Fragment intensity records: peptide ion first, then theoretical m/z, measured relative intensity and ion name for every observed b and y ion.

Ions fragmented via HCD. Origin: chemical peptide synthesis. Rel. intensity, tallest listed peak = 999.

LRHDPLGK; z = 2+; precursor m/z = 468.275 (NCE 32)
m_z 147.11, height 100, annotation y1;
m_z 204.13, height 360, annotation y2;
m_z 261.64, height 110, annotation b4^2;
m_z 270.19, height 70, annotation b2;
m_z 310.17, height 100, annotation b5^2;
m_z 317.22, height 70, annotation y3;
m_z 395.22, height 30, annotation b7^2;
m_z 407.25, height 30, annotation b3;
m_z 414.27, height 500, annotation y4;
m_z 522.28, height 999, annotation b4;
m_z 619.33, height 120, annotation b5;
m_z 732.42, height 160, annotation b6;
m_z 789.44, height 120, annotation b7

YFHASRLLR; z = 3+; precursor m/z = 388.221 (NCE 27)
m_z 175.12, height 70, annotation y1;
m_z 311.14, height 20, annotation b2;
m_z 322.71, height 40, annotation y5^2;
m_z 358.23, height 290, annotation y6^2;
m_z 401.29, height 20, annotation y3;
m_z 426.76, height 999, annotation y7^2;
m_z 448.20, height 20, annotation b3;
m_z 500.30, height 569, annotation y8^2;
m_z 715.46, height 10, annotation y6

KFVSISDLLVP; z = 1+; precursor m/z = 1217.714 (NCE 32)
m_z 276.17, height 40, annotation b2;
m_z 375.24, height 220, annotation b3;
m_z 462.27, height 100, annotation b4;
m_z 575.36, height 350, annotation b5;
m_z 662.39, height 100, annotation b6;
m_z 777.41, height 410, annotation b7;
m_z 890.50, height 709, annotation b8;
m_z 1003.58, height 999, annotation b9;
m_z 1102.65, height 859, annotation b10

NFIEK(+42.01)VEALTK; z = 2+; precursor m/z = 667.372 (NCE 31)
m_z 147.11, height 80, annotation y1;
m_z 248.16, height 290, annotation y2;
m_z 262.12, height 679, annotation b2;
m_z 361.24, height 140, annotation y3;
m_z 375.20, height 410, annotation b3;
m_z 415.75, height 20, annotation y7^2;
m_z 432.28, height 180, annotation y4;
m_z 480.27, height 30, annotation y8^2;
m_z 504.25, height 30, annotation b4;
m_z 536.82, height 100, annotation y9^2;
m_z 561.32, height 250, annotation y5;
m_z 660.39, height 330, annotation y6;
m_z 674.35, height 70, annotation b5;
m_z 773.42, height 20, annotation b6;
m_z 830.50, height 380, annotation y7;
m_z 959.54, height 999, annotation y8;
m_z 1072.62, height 809, annotation y9

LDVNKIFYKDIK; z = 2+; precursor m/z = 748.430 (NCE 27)
m_z 147.11, height 280, annotation y1;
m_z 229.12, height 190, annotation b2;
m_z 260.20, height 999, annotation y2;
m_z 328.19, height 120, annotation b3;
m_z 342.21, height 60, annotation b6^2;
m_z 375.22, height 240, annotation y3;
m_z 442.23, height 140, annotation b4;
m_z 503.32, height 120, annotation y4;
m_z 527.82, height 60, annotation y8^2;
m_z 561.32, height 20, annotation b9^2;
m_z 570.32, height 160, annotation b5;
m_z 584.84, height 230, annotation y9^2;
m_z 618.83, height 330, annotation b10^2;
m_z 634.37, height 749, annotation y10^2;
m_z 666.38, height 250, annotation y5;
m_z 675.38, height 220, annotation b11^2;
m_z 683.41, height 350, annotation b6;
m_z 691.89, height 260, annotation y11^2;
m_z 813.45, height 559, annotation y6;
m_z 830.48, height 150, annotation b7;
m_z 926.53, height 579, annotation y7;
m_z 993.54, height 160, annotation b8;
m_z 1054.63, height 190, annotation y8;
m_z 1121.64, height 110, annotation b9;
m_z 1168.67, height 210, annotation y9;
m_z 1236.66, height 559, annotation b10;
m_z 1267.74, height 40, annotation y10;
m_z 1349.75, height 140, annotation b11

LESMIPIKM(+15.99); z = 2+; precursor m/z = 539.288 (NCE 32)
m_z 166.05, height 60, annotation y1;
m_z 243.13, height 320, annotation b2;
m_z 294.15, height 280, annotation y2;
m_z 330.17, height 170, annotation b3;
m_z 407.23, height 20, annotation y3;
m_z 461.21, height 60, annotation b4;
m_z 504.29, height 999, annotation y4;
m_z 574.29, height 10, annotation b5;
m_z 617.37, height 150, annotation y5;
m_z 748.41, height 40, annotation y6;
m_z 835.44, height 340, annotation y7;
m_z 964.48, height 60, annotation y8

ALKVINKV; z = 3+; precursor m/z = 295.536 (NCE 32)
m_z 118.09, height 250, annotation y1;
m_z 185.13, height 130, annotation b2;
m_z 246.18, height 999, annotation y2;
m_z 313.22, height 90, annotation b3;
m_z 350.74, height 120, annotation y6^2;
m_z 360.22, height 789, annotation y3;
m_z 412.29, height 330, annotation b4;
m_z 473.31, height 579, annotation y4;
m_z 572.38, height 360, annotation y5;
m_z 700.47, height 160, annotation y6

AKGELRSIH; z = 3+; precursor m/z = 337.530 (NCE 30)
m_z 156.08, height 999, annotation y1;
m_z 200.14, height 30, annotation b2;
m_z 269.16, height 30, annotation y2;
m_z 313.19, height 320, annotation y5^2;
m_z 356.19, height 50, annotation y3;
m_z 377.71, height 60, annotation y6^2;
m_z 406.22, height 959, annotation y7^2;
m_z 470.27, height 100, annotation y8^2;
m_z 512.29, height 70, annotation y4;
m_z 625.38, height 130, annotation y5;
m_z 754.42, height 30, annotation y6;
m_z 811.44, height 170, annotation y7

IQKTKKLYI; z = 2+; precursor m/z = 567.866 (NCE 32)
m_z 132.10, height 100, annotation y1;
m_z 242.15, height 470, annotation b2;
m_z 295.17, height 509, annotation y2;
m_z 420.79, height 70, annotation b7^2;
m_z 447.29, height 240, annotation y7^2;
m_z 502.32, height 739, annotation b8^2;
m_z 511.32, height 440, annotation y8^2;
m_z 536.34, height 150, annotation y4;
m_z 664.44, height 90, annotation y5;
m_z 727.48, height 120, annotation b6;
m_z 765.49, height 320, annotation y6;
m_z 840.57, height 170, annotation b7;
m_z 893.58, height 999, annotation y7;
m_z 1021.64, height 90, annotation y8

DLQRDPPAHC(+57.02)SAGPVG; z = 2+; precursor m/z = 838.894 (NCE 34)
m_z 175.11, height 40, annotation y2;
m_z 272.16, height 220, annotation y3;
m_z 329.18, height 120, annotation y4;
m_z 513.28, height 130, annotation b4;
m_z 515.76, height 160, annotation b9^2;
m_z 595.77, height 220, annotation b10^2;
m_z 628.30, height 999, annotation b5;
m_z 639.29, height 190, annotation b11^2;
m_z 647.28, height 50, annotation y7;
m_z 674.81, height 100, annotation b12^2;
m_z 703.32, height 260, annotation b13^2;
m_z 725.36, height 80, annotation b6;
m_z 751.84, height 50, annotation b14^2;
m_z 784.34, height 100, annotation y8;
m_z 801.38, height 80, annotation b15^2;
m_z 822.41, height 40, annotation b7;
m_z 893.45, height 280, annotation b8;
m_z 1030.51, height 140, annotation b9;
m_z 1049.48, height 220, annotation y11;
m_z 1320.61, height 40, annotation y13

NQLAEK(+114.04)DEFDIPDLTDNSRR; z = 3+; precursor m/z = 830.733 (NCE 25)
m_z 175.12, height 20, annotation y1;
m_z 243.11, height 470, annotation b2;
m_z 266.65, height 60, annotation y4^2;
m_z 324.16, height 20, annotation y5^2;
m_z 356.19, height 250, annotation b3;
m_z 374.69, height 30, annotation y6^2;
m_z 427.23, height 90, annotation b4;
m_z 431.23, height 90, annotation y7^2;
m_z 532.30, height 20, annotation y4;
m_z 537.27, height 210, annotation y9^2;
m_z 556.27, height 40, annotation b5;
m_z 593.81, height 270, annotation y10^2;
m_z 647.32, height 10, annotation y5;
m_z 651.33, height 50, annotation y11^2;
m_z 724.86, height 70, annotation y12^2;
m_z 789.38, height 160, annotation y13^2;
m_z 798.41, height 40, annotation b6;
m_z 846.89, height 300, annotation y14^2;
m_z 861.45, height 20, annotation y7;
m_z 913.44, height 30, annotation b7;
m_z 967.96, height 260, annotation y15^2;
m_z 1032.49, height 450, annotation y16^2;
m_z 1042.48, height 10, annotation b8;
m_z 1068.00, height 999, annotation y17^2;
m_z 1124.55, height 709, annotation y18^2;
m_z 1186.62, height 50, annotation y10;
m_z 1189.55, height 20, annotation b9;
m_z 1304.58, height 60, annotation b10;
m_z 1417.66, height 40, annotation b11

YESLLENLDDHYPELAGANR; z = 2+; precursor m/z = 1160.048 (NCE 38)
m_z 175.12, height 130, annotation y1;
m_z 289.16, height 20, annotation y2;
m_z 293.11, height 380, annotation b2;
m_z 360.20, height 20, annotation y3;
m_z 380.15, height 330, annotation b3;
m_z 417.22, height 110, annotation y4;
m_z 488.26, height 140, annotation y5;
m_z 493.23, height 20, annotation b4;
m_z 601.34, height 170, annotation y6;
m_z 606.31, height 20, annotation b5;
m_z 730.38, height 50, annotation y7;
m_z 792.87, height 20, annotation y14^2;
m_z 827.44, height 999, annotation y8;
m_z 990.50, height 310, annotation y9;
m_z 1127.56, height 390, annotation y10;
m_z 1242.59, height 130, annotation y11;
m_z 1329.60, height 20, annotation b11;
m_z 1357.61, height 110, annotation y12;
m_z 1470.70, height 50, annotation y13;
m_z 1584.74, height 30, annotation y14

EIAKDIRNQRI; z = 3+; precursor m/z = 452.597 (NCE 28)
m_z 243.13, height 30, annotation b2;
m_z 343.71, height 220, annotation y5^2;
m_z 400.25, height 999, annotation y6^2;
m_z 457.76, height 110, annotation y7^2;
m_z 521.81, height 130, annotation y8^2;
m_z 530.30, height 20, annotation y4;
m_z 557.33, height 689, annotation y9^2;
m_z 612.84, height 20, annotation b10^2;
m_z 613.87, height 50, annotation y10^2

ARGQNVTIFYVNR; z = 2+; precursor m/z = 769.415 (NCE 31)
m_z 175.12, height 999, annotation y1;
m_z 912.49, height 999, annotation y7;
m_z 987.54, height 500, annotation b9;
m_z 1310.69, height 999, annotation y11;
m_z 1363.71, height 500, annotation b12